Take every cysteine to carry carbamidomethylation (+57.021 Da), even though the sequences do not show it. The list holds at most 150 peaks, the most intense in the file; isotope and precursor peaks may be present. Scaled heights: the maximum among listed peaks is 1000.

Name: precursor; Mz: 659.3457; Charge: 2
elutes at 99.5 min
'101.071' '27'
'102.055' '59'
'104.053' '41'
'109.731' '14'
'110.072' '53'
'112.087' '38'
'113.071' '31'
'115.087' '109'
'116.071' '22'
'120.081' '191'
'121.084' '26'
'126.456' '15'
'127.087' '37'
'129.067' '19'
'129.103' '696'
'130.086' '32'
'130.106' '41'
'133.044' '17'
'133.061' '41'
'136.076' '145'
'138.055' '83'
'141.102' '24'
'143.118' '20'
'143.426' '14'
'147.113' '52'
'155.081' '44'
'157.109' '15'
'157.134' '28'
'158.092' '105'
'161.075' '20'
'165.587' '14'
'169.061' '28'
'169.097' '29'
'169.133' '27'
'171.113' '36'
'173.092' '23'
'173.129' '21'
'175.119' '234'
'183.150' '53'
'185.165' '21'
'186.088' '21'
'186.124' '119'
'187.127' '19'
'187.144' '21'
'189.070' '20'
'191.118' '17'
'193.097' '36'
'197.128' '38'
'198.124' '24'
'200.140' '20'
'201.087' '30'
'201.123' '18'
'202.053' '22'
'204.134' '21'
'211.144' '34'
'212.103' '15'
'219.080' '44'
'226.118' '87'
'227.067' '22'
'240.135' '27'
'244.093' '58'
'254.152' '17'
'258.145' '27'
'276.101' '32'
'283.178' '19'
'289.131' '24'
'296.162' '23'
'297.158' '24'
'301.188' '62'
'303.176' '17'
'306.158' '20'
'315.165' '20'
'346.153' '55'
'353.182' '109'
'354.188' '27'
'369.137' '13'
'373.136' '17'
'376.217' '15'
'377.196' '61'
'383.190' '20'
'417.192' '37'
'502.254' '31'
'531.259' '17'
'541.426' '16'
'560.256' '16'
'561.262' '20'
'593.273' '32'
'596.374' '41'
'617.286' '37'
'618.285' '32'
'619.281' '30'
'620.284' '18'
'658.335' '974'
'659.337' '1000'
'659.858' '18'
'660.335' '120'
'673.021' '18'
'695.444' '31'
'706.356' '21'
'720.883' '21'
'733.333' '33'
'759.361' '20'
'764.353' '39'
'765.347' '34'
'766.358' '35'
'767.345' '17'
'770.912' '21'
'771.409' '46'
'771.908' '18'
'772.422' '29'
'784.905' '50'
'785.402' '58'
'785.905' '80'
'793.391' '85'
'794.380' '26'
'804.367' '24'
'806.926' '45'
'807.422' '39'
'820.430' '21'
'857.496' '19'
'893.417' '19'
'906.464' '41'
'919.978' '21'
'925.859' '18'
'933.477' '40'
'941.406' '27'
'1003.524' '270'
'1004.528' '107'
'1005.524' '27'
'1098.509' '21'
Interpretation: EGKPLSLTDMAR
Confidence: almost certain, 98%
Chemical formula: C55H96N16O19S | Mass error: +0.8 ppm | Matched intensity: 16% | Protein match: Transcriptional regulator, IclR family, C-terminal domain protein (L490_0733, A0ABR4RGC7) | Residues: 19-30 | Precursor neutral mass: 1316.677 Da | Residues whose order the peaks leave open: E1-K3, T8-D9, M10-A11
Identified fragments: 102.055 a1, 104.053 imm(M), 112.087 imm(R-NH3), 157.109 y1-H2O, 158.092 y1-NH3, 169.061 b2-H2O, 175.119 y1, 283.178 int GKP, 297.158 b3-H2O, 315.165 b3, 377.196 y3, 593.273 y5, 706.356 y6, 793.391 y7, 906.464 y8, 1003.524 y9, 1004.528 y9 M+1, 1005.524 y9 M+2

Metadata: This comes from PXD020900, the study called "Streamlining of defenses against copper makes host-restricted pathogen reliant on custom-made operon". The specimen is from Bordetella bronchiseptica. Conditions of this sample: material: cells; medium: Stainer-Scholte medium. Protease for the digest: trypsin. Data were collected on Q Exactive.